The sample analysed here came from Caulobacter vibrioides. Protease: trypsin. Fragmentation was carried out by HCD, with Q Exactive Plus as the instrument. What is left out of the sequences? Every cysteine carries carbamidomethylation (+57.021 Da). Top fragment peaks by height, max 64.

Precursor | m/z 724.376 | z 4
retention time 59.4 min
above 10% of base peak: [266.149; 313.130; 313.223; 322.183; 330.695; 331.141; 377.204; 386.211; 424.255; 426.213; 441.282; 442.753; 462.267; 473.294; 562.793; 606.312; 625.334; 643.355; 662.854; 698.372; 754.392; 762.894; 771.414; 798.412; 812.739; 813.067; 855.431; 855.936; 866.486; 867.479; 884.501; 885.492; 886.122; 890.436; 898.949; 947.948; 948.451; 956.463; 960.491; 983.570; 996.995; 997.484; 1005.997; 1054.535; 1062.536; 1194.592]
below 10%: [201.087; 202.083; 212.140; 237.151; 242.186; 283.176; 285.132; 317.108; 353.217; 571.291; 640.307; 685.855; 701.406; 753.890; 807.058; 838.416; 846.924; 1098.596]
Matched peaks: 473.29 y4, 237.15 y4 2+, 701.41 y6 +LD, 562.79 y9 2+ +FFE, 606.31 y10 2+ +S, 662.85 y11 2+ +L, 698.37 y12 2+ +A, 762.89 y13 2+ +E, 798.41 y14 2+ +A, 855.43 y15 2+ +N, 898.95 y16 2+ +S, 956.46 y17 2+ +D, 1006.00 y18 2+ +V, 1062.54 y19 2+ +L, 242.19 b2 +KI, 313.22 b3 +A, 441.28 b4 +Q, 643.36 b5 +W[+15.9949], 322.18 b5 2+, 771.41 b6 +Q, 386.21 b6 2+, 884.50 b7 +L, 442.75 b7 2+, 983.57 b8 +V, 1098.60 b9 +D, 685.86 b12 2+ +SNA, 571.29 y5-NH3, 960.49 y8-NH3, 1194.59 y10-NH3, 753.89 y13-H2O 2+, 846.92 y15-NH3 2+, 890.44 y16-NH3 2+, 947.95 y17-NH3 2+, 997.00 y18-H2O 2+, 997.48 y18-NH3 2+, 424.26 b4-NH3, 212.14 b4-H2O 2+, 754.39 b6-NH3, 377.20 b6-H2O 2+, 866.49 b7-H2O, 867.48 b7-NH3, 201.09 AE internal, 202.08 SN internal, 317.11 DSN internal, 331.14 QW[+15.9949] internal, 855.94 y15 2+ isotope, 948.45 y17-NH3 2+ isotope
Plausible peptides:
1. KIAQW[+15.9949]QLVDSNAEALSFFELDAARR, probability 90%
Elemental formula: C129H200N36O40
Theoretical neutral mass: 2893.4723 Da
Order taken from the database: K1-I2, F17-E19, L20-D21, A22-R25